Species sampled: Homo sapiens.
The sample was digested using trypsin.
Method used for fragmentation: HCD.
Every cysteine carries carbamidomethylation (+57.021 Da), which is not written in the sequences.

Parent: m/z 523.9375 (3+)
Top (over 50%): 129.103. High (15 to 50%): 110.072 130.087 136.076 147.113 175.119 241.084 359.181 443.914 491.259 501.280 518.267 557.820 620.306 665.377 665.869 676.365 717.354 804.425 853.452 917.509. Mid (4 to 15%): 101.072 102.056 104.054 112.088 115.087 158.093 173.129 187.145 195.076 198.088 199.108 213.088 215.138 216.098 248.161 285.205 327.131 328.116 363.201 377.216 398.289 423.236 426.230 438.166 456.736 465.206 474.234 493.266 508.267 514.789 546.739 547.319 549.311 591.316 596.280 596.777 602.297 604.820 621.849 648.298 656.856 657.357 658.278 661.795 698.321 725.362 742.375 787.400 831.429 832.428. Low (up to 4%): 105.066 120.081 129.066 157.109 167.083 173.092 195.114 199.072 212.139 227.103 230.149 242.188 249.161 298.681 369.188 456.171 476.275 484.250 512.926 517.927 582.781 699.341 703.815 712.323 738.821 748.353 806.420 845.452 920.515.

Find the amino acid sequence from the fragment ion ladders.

The precursor ion (m/z 523.9375, charge 3+) has a neutral mass of 1568.791 Da.

y-ion ladder, read starting at the C-terminus, from H2O plus a proton (19.018):
y1 175.119: +156.101 = R
y3 377.216: +202.097 = a gap that could be A + M, or T + T
y4 491.259: +114.043 = N
y5 620.306: +129.047 = E
y6 717.354: +97.048 = P
y7 845.452: +128.098 = K
MH+ exceeds the last y ion by 724.35, corresponding to an unread stretch

Series: b; read from: N-terminus; start: a proton (1.007):
b 241.084: +240.077 = an unread stretch
b 328.116: +87.032 = S
b 456.171: +128.055 = Q
b 725.362: +269.191 = a gap that could be L/I + R
b 853.452: +128.090 = K

These singly charged ions give only part of the sequence: [gap 240.077]SQ[gap 269.191]KPEN[gap 202.097]R.

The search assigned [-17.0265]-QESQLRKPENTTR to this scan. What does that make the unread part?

Gap 240.077 -> [-17.0265]-QE (240.075)
Gap 269.191 -> LR (269.185)
Gap 202.097 -> TT (202.095)
Peptide mass: 1568.791 Da (calculated).

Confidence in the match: 90%
Fragment assignments:
mz,ion
175.119,y1
377.216,y3
491.259,y4
620.306,y5
717.354,y6
359.181,y6++
845.452,y7
501.280,y8++
557.820,y9++
621.849,y10++
665.377,y11++
443.914,y11+++
241.084,b2
328.116,b3
456.171,b4
725.362,b6
853.452,b7
157.109,y1-H2O
158.093,y1-NH3
474.234,y4-NH3
602.297,y5-H2O
699.341,y6-H2O
549.311,y9-NH3++
656.856,y11-NH3++
438.166,b4-H2O
213.088,a2
518.267,precursor-NH3+++
398.289,int LRK
101.072,imm Q
102.056,imm E
112.088,imm R-NH3